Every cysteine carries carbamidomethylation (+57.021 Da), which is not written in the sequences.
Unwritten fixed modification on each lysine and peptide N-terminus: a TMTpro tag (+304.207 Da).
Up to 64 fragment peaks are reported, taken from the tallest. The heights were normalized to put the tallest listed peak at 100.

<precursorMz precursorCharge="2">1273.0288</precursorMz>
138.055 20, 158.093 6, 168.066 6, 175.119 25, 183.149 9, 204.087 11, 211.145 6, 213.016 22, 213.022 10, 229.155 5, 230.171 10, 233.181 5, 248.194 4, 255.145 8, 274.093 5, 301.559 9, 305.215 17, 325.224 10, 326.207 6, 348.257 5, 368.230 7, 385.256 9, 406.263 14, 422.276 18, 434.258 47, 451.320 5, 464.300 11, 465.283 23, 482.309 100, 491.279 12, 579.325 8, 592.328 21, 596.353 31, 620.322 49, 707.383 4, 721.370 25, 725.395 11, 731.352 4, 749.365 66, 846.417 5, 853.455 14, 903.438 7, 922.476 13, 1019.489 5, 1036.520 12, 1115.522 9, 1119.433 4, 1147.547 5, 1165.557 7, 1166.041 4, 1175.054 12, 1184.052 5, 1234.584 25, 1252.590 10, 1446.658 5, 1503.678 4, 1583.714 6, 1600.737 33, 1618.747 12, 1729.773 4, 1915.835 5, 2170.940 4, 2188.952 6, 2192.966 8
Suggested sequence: EGEEPGPDS(ph)ENS(ph)QENPPLR
Match confidence: 0.99
Also possible: none
Modified residues: phosphorylation on S9 and phosphorylation on S12 | Monoisotopic mass: 2544.0379 Da | Bonds covered: 13 of 18 | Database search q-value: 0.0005 | Protein: MAP kinase-activating death domain protein (Madd, Q80U28) | Residues: 680-698 | Protein's organism: Mus musculus | Residues whose order the peaks leave open: P7-D8, S9-S12, P17-L18
Interpreted peaks:
138.055 20 [?], 158.093 6 [y_1-17], 168.066 6 [?], 175.119 25 [y_1], 183.149 9 [int PL-28], 204.087 11 [?], 211.145 6 [int PL], 213.016 22 [?], 213.022 10 [?], 229.155 5 [?], 230.171 10 [?], 233.181 5 [?], 248.194 4 [?], 255.145 8 [?], 274.093 5 [?], 301.559 9 [?], 305.215 17 [cleaved tag], 325.224 10 [?], 326.207 6 [?], 348.257 5 [?], 368.230 7 [y_3-17], 385.256 9 [y_3], 406.263 14 [a_1], 422.276 18 [?], 434.258 47 [b_1], 451.320 5 [?], 464.300 11 [y_4-18], 465.283 23 [y_4-17], 482.309 100 [y_4], 491.279 12 [b_2], 579.325 8 [y_5-17], 592.328 21 [a_3], 596.353 31 [y_5], 620.322 49 [b_3], 707.383 4 [y_6-18], 721.370 25 [a_4], 725.395 11 [y_6], 731.352 4 [b_4-18], 749.365 66 [b_4], 846.417 5 [b_5], 853.455 14 [y_7], 903.438 7 [b_6], 922.476 13 [y_8-98], 1019.489 5 [?], 1036.520 12 [y_9-98], 1115.522 9 [b_8], 1119.433 4 [?], 1147.547 5 [?], 1165.557 7 [y_10-98], 1166.041 4 [?], 1175.054 12 [?], 1184.052 5 [?], 1234.584 25 [?], 1252.590 10 [?], 1446.658 5 [?], 1503.678 4 [?], 1583.714 6 [?], 1600.737 33 [?], 1618.747 12 [?], 1729.773 4 [?], 1915.835 5 [?], 2170.940 4 [?], 2188.952 6 [?], 2192.966 8 [?]

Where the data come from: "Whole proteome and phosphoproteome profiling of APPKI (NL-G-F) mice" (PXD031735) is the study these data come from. This one is from Mus musculus. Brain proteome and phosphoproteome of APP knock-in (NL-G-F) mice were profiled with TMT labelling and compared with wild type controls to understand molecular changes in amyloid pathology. Brains lysed, digested, labeled with 16 TMT tags and pooled; basic pH RP fractionation, 95% phosphopeptide enrichment and 5% whole proteome; nano-LC 2.5 h (proteome) or 4 h (phospho) gradient on Q Exactive HF. Recorded for this sample: material: brain. The enzyme used for digestion was trypsin. MS instrument: Q Exactive HF | fragmentation: HCD.